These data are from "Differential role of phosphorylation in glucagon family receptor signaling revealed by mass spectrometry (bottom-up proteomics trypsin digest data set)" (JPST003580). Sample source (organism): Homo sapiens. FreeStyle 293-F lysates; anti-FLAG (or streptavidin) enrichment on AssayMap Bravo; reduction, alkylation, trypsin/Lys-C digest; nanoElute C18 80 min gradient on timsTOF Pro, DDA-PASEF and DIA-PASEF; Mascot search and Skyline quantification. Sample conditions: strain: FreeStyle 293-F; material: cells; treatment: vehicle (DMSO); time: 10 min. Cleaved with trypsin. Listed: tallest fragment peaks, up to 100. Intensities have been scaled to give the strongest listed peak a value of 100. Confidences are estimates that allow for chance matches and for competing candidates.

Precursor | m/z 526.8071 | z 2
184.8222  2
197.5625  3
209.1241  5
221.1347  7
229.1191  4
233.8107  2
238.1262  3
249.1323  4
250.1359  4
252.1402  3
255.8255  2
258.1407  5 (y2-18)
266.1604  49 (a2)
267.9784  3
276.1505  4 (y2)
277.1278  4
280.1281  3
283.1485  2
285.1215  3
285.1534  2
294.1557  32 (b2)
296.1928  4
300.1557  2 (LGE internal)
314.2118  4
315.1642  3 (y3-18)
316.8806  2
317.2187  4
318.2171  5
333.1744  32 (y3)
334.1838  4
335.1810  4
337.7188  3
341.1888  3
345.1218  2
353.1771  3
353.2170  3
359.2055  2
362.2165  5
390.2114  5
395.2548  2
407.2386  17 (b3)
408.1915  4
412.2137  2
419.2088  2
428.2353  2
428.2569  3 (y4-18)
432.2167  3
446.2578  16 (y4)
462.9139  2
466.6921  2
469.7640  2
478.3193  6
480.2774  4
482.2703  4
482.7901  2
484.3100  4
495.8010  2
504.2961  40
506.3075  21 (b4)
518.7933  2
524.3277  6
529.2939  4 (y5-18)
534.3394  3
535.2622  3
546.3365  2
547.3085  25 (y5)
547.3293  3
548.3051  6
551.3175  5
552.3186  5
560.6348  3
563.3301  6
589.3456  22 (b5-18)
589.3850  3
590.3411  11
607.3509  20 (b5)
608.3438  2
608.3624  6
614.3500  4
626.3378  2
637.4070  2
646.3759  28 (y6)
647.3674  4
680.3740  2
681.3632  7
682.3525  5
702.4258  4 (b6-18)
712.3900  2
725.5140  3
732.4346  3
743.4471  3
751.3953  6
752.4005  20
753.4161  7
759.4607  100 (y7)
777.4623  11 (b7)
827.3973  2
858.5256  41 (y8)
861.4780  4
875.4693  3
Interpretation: [+57.0215]-HVLVTLGEK
Match confidence: 80%
Next best: H[+57.0215]VLVTLGEK (10%)
Protein match: Myosin light polypeptide 6 (MYL6, P60660)
Position in protein: 111-119
Species: Homo sapiens